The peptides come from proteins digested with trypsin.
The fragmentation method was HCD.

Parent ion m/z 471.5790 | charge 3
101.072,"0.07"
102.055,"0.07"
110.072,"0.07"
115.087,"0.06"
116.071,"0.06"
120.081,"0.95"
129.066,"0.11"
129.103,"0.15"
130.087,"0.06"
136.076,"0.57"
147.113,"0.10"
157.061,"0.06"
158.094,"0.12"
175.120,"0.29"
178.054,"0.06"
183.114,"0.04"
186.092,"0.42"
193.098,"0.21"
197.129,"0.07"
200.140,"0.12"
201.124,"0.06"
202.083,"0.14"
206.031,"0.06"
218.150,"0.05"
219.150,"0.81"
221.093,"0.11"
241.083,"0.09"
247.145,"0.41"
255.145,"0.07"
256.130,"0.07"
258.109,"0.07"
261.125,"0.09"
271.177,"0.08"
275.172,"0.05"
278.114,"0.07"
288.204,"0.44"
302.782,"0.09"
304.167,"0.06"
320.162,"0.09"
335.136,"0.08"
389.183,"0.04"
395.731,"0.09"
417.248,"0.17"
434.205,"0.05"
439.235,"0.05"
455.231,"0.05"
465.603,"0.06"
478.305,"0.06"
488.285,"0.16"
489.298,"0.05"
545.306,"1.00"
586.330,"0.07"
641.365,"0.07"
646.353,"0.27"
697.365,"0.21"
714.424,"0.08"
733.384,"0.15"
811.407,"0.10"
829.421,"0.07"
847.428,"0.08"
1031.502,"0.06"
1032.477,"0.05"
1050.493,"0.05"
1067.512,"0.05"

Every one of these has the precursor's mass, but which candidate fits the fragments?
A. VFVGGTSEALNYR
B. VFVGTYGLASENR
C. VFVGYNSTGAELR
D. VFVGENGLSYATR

C

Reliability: firm, 99%
Annotation:
545.306  y5+
120.081  immonium F
219.150  a2+
136.076  immonium Y
288.204  y2+
247.145  b2+
175.120  y1+
646.353  y6+
193.098  internal GY-CO
417.248  y3+
488.285  y4+
733.384  y7+
202.083  internal NS
158.094  y1-NH3+
129.066  internal GA
221.093  internal GY
320.162  internal VGY
335.136  internal GYN
271.177  y2-NH3+
847.428  y8+
258.109  internal GAE
829.421  y8-H2O+
101.072  internal GA-CO
102.055  immonium E
278.114  internal YN
304.167  internal FVG
434.205  internal VGYN
1050.493  y10-NH3+
1067.512  y10+